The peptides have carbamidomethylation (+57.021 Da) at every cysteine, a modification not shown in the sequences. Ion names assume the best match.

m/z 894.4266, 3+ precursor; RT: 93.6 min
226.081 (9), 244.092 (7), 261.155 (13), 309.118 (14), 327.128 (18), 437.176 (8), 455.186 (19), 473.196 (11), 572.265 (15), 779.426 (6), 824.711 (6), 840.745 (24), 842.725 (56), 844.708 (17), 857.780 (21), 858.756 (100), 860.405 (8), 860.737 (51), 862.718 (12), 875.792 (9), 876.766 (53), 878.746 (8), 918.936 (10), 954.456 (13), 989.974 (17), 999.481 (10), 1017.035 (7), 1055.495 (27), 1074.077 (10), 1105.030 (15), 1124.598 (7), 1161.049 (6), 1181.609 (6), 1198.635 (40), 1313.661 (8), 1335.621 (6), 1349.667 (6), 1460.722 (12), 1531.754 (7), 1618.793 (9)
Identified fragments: y2+ +NK = 261.155, y7+ = 860.405, y10+ +PLK = 1198.635, y11+ +D = 1313.661, y12+ +F = 1460.722, y13+ +A = 1531.754, y14+ +S = 1618.793, y16++ +SM = 918.936, y17++ +A = 954.456, y18++ +A = 989.974, y19++ +M = 1055.495, y20++ +V = 1105.030, b2+ +(fo)-QS = 244.092, b4+ +TQ = 473.196, b5+ +V = 572.265, y10-NH3+ = 1181.609, b2-H2O+ = 226.081, b3-H2O+ = 327.128, b4-H2O+ = 455.186
Candidate: (fo)-QSTQVMAASMSAFDPLKNQDEINK
ID confidence: 90%
Formula: C112H181N31O41S2
Calculated mass: 2680.2473 Da
Error: +4.0 ppm
Matched intensity: 38%
Cleavages seen: 13 of 23
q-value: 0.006
Protein match: Protein TFG (TFG, Q92734)
Protein positions: 156-179
Species: Homo sapiens

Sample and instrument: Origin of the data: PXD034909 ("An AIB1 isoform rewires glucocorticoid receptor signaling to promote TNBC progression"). The sample analysed here came from Homo sapiens. Conditions of this sample: strain: HEK-293T; material: cells; genotype: transient overexpression of murine AIB1 exon 5 skipped isoform (AIB1∆5); time: 24 h after transfection; treatment: pull-down with anti-AIB1 antibody; extract: AIB1 immunoprecipitate. The enzyme used for digestion was trypsin. The measurements used Orbitrap Fusion Lumos as the mass spectrometer and HCD for fragmentation.